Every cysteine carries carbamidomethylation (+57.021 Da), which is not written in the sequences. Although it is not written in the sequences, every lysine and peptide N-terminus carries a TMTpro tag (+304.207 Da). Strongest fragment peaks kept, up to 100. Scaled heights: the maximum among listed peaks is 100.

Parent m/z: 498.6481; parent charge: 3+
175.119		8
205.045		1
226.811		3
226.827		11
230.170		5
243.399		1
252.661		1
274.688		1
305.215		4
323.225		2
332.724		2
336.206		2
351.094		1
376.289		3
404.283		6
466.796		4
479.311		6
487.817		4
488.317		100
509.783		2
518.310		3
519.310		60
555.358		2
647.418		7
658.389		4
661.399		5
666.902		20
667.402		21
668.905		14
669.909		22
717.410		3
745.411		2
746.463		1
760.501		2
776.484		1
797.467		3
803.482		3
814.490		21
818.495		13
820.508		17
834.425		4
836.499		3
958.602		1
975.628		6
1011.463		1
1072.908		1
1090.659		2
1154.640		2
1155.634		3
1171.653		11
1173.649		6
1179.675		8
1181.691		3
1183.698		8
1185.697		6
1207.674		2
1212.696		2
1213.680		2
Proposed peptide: VDPTLGKR, 99%
Formula: C54[13C]14H118N14[15N]4O18
Matched intensity: 45%
Precursor neutral mass: 1492.922 Da
Peaks accounted for:
175.119	y1
332.724	y3(2+)
975.628	y6
488.317	y6(2+)
1090.659	y7
404.283	b1
519.310	b2
717.410	b4
647.418	y3-17
760.501	y4-17
958.602	y6-17
479.311	y6-18(2+)
376.289	a1
305.215	whole tag

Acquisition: The proteins had been digested by trypsin. The experiment used Orbitrap Fusion Lumos as its mass spectrometer.